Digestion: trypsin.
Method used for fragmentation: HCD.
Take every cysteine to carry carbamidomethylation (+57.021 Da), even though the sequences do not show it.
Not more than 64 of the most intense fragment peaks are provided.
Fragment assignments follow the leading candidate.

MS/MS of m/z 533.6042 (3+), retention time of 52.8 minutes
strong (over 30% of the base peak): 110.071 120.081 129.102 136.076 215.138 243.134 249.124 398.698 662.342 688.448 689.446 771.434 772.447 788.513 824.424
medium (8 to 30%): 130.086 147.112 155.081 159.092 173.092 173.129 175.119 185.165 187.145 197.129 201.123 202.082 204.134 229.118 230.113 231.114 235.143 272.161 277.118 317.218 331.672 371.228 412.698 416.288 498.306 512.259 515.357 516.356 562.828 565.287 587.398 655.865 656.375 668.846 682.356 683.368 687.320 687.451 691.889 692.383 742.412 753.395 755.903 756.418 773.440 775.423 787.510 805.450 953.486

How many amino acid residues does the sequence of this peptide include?
It has 13 residues.

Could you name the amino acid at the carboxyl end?
Arginine (R).

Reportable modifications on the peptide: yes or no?
Modifications to report: none.

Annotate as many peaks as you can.
ion	m/z
immonium H	110.07
immonium F	120.08
immonium Y	136.08
immonium W	159.09
y1	175.12
a2	235.14
y5(2+)	331.67
b7(2+)	412.70
y4	565.29
y5	662.34
y11(2+)	668.85
b6	687.32
y6	775.42

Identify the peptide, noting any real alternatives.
{"VYHVGMHIPGWFR": "98%"}

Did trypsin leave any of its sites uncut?
No.